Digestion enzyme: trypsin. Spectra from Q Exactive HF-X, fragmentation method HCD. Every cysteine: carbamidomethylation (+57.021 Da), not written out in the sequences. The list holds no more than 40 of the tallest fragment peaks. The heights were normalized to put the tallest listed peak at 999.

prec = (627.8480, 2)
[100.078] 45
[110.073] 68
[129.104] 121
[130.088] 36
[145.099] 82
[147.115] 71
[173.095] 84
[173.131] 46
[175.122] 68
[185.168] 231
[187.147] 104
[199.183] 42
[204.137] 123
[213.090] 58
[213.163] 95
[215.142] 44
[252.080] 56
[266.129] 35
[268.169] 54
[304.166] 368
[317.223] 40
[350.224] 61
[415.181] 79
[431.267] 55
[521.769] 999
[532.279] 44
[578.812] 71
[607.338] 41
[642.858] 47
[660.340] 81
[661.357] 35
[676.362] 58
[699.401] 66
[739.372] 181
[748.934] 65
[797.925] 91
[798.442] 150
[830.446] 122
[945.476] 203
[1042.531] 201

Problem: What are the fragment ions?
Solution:
- 521.77: y(9)(2+)
- 304.17: y(2)
- 185.17: a(2)
- 945.48: y(8)
- 1042.53: y(9)
- 830.45: y(7)
- 213.16: b(2)
- 660.34: y(5)
- 175.12: y(1)
- 213.09: internal PN(deam)
- 532.28: y(4)

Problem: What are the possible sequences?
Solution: VLPN(deam)GLQIDER
Posterior probability: 99%
Competing matches: none in contention

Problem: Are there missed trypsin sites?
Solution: None were missed.

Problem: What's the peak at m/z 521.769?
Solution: The peak at m/z 521.769 is assigned to y(9)(2+), which represents the last 9 residues (PNGLQIDER), charge 2+.

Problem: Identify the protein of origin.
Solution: M15 family metallopeptidase (MX635_03555, A0AAW8R7P9, Carnobacterium divergens), residues 80 to 90; the same sequence is also encoded elsewhere (other genes: 1).

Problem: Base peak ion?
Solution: m/z 521.769 is due to y(9)(2+), that is, the last 9 residues (PNGLQIDER), charge 2+.